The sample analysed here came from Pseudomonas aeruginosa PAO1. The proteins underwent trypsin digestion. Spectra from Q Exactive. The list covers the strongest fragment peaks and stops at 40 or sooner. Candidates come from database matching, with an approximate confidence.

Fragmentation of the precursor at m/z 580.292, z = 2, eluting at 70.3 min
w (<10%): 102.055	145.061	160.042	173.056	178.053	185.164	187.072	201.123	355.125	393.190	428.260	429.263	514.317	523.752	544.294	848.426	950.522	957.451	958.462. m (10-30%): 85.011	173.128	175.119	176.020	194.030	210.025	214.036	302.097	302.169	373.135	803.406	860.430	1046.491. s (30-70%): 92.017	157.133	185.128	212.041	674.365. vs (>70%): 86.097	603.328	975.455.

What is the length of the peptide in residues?
11 residues.

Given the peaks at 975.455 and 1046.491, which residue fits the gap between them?
Peak-to-peak difference 71.036; matches alanine (A), residue mass 71.037.

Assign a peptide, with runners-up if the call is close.
LAN(deam)GEAPLSMR (confidence 0.99)

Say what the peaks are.
86.097: immonium L/I; 102.055: immonium E; 145.061: int N(deam)G-CO; 157.133: a2; 173.056: int N(deam)G; 173.128: int LS-CO; 175.119: y1; 185.128: b2; 187.072: int AN(deam); 201.123: int LS; 302.097: int N(deam)GE; 302.169: y5²⁺; 373.135: int AN(deam)GE; 393.190: y3; 523.752: y10²⁺; 603.328: y5; 674.365: y6; 803.406: y7; 860.430: y8; 957.451: y9-H2O; 975.455: y9; 1046.491: y10

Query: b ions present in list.
b2.

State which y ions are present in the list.
y1, y3, y5, y6, y7, y8, y9 and y10.

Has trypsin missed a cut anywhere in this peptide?
Count: 0.

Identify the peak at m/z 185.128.
The signal at m/z 185.128 is annotated b2: the first 2 residues (LA), charge 1+.